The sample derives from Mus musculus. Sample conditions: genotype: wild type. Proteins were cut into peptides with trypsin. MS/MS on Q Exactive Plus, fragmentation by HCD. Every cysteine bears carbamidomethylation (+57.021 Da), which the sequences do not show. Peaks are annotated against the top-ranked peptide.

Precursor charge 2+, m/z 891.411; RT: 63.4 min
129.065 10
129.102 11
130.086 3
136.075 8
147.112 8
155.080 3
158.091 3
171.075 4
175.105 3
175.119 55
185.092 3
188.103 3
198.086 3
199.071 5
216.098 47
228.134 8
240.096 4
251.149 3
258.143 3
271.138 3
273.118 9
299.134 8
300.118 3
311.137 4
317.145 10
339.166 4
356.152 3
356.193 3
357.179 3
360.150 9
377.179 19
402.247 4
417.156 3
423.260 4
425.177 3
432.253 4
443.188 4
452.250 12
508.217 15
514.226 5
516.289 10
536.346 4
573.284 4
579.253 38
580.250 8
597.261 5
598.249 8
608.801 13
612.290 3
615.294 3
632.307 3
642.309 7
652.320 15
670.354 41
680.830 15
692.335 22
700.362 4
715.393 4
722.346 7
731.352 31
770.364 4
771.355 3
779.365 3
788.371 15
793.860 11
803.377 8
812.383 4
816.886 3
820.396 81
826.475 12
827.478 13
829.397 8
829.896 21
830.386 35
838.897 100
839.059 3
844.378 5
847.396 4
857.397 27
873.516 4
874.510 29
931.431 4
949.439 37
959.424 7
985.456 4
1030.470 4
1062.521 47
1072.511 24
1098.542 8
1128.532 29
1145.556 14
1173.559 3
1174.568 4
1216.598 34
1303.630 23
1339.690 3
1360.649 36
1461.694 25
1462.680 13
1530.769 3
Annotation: -
First choice: unknown
Neutral mass: 1780.807 Da